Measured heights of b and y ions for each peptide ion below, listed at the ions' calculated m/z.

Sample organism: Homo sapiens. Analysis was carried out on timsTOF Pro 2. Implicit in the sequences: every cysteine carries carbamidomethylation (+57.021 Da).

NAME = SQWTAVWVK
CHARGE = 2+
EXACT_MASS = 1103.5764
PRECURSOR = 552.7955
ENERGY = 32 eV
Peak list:
- 216.098   530 "b2"
- 246.181   441 "y2"
- 432.261   594 "y3"
- 503.225   480 "b4"
- 531.329   376 "y4"
- 602.366   386 "y5"
- 703.414   1000 "y6"
- 859.410   337 "b7"
- 889.493   980 "y7"
- 1017.552   560 "y8"
END

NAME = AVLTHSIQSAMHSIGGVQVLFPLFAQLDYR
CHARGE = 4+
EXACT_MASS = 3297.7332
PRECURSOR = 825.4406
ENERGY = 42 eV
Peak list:
- 284.197   264 "b3"
- 338.182   164 "y2"
- 453.209   101 "y3"
- 504.777   205 "b10 2+"
- 522.303   193 "b5"
- 561.801   655 "y9 2+"
- 566.293   394 "y4"
- 609.336   126 "b6"
- 635.335   101 "y10 2+"
- 638.827   164 "b12 2+"
- 682.343   167 "b13 2+"
- 694.352   241 "y5"
- 722.420   183 "b7"
- 738.885   106 "b14 2+"
- 765.389   536 "y6"
- 767.396   329 "b15 2+"
- 795.906   322 "b16 2+"
- 845.441   308 "b17 2+"
- 850.478   171 "b8"
- 854.975   193 "y14 2+"
- 909.470   1000 "b18 2+"
- 911.996   137 "y16 2+"
- 912.457   563 "y7"
- 937.510   120 "b9"
- 959.004   408 "b19 2+"
- 1008.547   131 "b10"
- 1015.546   97 "b20 2+"
- 1025.542   70 "y8"
- 1080.584   126 "y19 2+"
- 1089.080   110 "b21 2+"
- 1122.594   608 "y9"
- 1139.588   97 "b11"
- 1269.663   18 "y10"
- 1276.647   146 "b12"
- 1382.747   88 "y11"
- 1476.763   140 "b14"
- 1533.784   146 "b15"
END

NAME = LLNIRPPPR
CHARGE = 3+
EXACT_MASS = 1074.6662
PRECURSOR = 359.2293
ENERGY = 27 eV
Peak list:
- 272.172   469 "y2"
- 368.235   476 "y6 2+"
- 369.224   344 "y3"
- 425.256   881 "y7 2+"
- 454.302   31 "b4"
- 466.277   588 "y4"
- 481.798   1000 "y8 2+"
- 622.378   211 "y5"
- 735.462   238 "y6"
- 849.505   218 "y7"
END

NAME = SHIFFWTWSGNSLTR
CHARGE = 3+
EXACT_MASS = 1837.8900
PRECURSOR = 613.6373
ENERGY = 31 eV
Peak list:
- 225.098   406 "b2"
- 276.167   176 "y2"
- 338.182   281 "b3"
- 367.693   322 "y7 2+"
- 389.251   181 "y3"
- 460.733   170 "y8 2+"
- 476.283   81 "y4"
- 485.251   254 "b4"
- 553.266   195 "b8 2+"
- 590.326   260 "y5"
- 596.782   305 "b9 2+"
- 604.296   111 "y10 2+"
- 625.293   165 "b10 2+"
- 632.319   670 "b5"
- 647.347   687 "y6"
- 734.379   1000 "y7"
- 818.398   432 "b6"
- 876.436   54 "y14 2+"
- 919.446   260 "b7"
- 920.458   459 "y8"
- 1021.506   181 "y9"
- 1105.525   222 "b8"
- 1192.557   138 "b9"
- 1207.585   276 "y10"
- 1354.654   122 "y11"
- 1563.738   59 "b13"
END

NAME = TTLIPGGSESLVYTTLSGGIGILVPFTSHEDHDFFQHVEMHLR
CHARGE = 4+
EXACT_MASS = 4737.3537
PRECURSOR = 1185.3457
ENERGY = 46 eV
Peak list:
- 316.187   312 "b3"
- 425.262   492 "y3"
- 429.271   1000 "b4"
- 526.324   376 "b5"
- 685.345   291 "y5"
- 727.398   249 "b8"
- 921.472   153 "y7"
- 1196.599   587 "y9"
- 1205.045   222 "y19 2+"
- 1254.579   339 "y20 2+"
- 1318.689   212 "b13"
- 1396.174   524 "y23 2+"
- 1509.738   381 "y26 2+"
END